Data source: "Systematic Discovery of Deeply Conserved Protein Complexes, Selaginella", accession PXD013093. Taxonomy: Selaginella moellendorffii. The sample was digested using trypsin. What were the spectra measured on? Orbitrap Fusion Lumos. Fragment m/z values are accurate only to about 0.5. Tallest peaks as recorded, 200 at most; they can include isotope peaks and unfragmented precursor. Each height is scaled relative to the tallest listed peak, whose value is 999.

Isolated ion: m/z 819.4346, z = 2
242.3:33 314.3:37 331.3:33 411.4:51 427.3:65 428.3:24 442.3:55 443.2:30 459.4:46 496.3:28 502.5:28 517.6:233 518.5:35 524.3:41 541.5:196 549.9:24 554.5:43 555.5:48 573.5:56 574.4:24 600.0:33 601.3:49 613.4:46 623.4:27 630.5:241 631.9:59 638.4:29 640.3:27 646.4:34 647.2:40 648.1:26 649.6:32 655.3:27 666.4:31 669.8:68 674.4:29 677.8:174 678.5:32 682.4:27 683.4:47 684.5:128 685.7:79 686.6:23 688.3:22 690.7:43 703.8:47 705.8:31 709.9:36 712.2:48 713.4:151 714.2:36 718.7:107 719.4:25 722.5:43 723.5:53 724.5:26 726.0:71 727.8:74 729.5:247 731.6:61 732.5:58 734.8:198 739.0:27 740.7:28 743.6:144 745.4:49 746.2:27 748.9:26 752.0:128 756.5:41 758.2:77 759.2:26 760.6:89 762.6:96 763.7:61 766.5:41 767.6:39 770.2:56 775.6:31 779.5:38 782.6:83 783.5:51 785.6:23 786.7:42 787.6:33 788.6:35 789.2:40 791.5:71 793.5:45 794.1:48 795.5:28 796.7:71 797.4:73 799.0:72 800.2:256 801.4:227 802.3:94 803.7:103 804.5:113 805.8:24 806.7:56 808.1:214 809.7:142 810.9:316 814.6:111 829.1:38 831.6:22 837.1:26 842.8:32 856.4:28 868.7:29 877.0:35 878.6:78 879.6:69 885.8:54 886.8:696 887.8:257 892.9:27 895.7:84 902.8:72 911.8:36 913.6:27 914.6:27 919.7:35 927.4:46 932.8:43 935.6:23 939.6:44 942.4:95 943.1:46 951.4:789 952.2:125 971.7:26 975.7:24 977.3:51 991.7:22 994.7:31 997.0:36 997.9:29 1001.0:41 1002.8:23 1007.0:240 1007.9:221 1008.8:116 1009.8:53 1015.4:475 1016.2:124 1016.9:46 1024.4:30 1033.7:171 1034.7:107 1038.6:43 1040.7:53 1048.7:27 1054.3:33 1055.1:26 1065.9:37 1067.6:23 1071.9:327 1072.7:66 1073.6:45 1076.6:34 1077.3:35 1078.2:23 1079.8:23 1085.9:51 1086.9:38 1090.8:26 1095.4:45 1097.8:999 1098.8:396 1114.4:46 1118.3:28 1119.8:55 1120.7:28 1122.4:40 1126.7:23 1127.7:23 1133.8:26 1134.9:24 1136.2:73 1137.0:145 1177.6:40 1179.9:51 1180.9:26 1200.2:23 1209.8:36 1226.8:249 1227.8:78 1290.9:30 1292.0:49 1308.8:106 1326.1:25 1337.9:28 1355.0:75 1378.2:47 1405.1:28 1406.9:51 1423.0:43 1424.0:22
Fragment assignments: 459.4 y5 | 573.5 y6 | 630.5 y7 | 743.6 y8 | 814.6 y9 | 1097.8 y12 | 1226.8 y13 | 734.8 y15^2+ | 541.5 b5 | 638.4 b6 | 895.7 b9 | 1406.9 b15 | 555.5 y6-18 | 868.7 y10-17 | 1209.8 y13-17 | 1337.9 y14-17 | 878.6 b9-17 | 991.7 b10-17 | 810.9 prec-18^2+ | 574.4 y6 iso1 | 1098.8 y12 iso1 | 1227.8 y13 iso1
Match: VAIQEPDAALGNGGLGR
Probability correct: 0.99
PTMs: none | Monoisotopic mass: 1636.8533 Da | Precursor mass error: +0.8 ppm | Matched intensity: 22% | Bond coverage: 10 of 16 | Taxon: Selaginella moellendorffii